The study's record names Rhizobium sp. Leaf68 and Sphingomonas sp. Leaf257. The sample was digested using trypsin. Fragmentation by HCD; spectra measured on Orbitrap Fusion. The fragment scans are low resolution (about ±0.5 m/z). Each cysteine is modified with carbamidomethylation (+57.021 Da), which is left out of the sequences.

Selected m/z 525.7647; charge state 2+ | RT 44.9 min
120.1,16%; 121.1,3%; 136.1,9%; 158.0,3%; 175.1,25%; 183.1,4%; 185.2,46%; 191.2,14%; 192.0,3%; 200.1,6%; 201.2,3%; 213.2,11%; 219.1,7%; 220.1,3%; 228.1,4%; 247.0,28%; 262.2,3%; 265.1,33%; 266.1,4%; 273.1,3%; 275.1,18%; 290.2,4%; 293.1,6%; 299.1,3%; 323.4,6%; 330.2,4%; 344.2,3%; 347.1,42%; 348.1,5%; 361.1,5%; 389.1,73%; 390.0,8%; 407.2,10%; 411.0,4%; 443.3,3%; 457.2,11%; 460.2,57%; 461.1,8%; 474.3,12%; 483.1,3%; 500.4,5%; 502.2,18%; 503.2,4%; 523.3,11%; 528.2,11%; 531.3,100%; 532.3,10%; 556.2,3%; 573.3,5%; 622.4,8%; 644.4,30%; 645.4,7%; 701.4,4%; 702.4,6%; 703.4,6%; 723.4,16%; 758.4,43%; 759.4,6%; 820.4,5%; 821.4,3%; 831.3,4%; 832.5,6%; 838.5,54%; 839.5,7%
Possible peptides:
- EYNLALGDR - 0.99
Molecular formula: C45H71N13O16; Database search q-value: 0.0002; Precursor neutral mass: 1049.515 Da; Order not fixed by the main ion series: E1-Y2
Peak annotations: Imm-Y = 136.1, y1 = 175.1, a2 = 265.1, y2-NH3 = 273.1, b2-H2O = 275.1, y2 = 290.2, b2 = 293.1, y3-NH3 = 330.2, y3 = 347.1, b3-H2O = 389.1, b3 = 407.2, y4 = 460.2, y4 isotope = 461.1, b4-H2O = 502.2, y5 = 531.3, y5 isotope = 532.3, b5-H2O = 573.3, y6 = 644.4, y6 isotope = 645.4, y7 = 758.4, y7 isotope = 759.4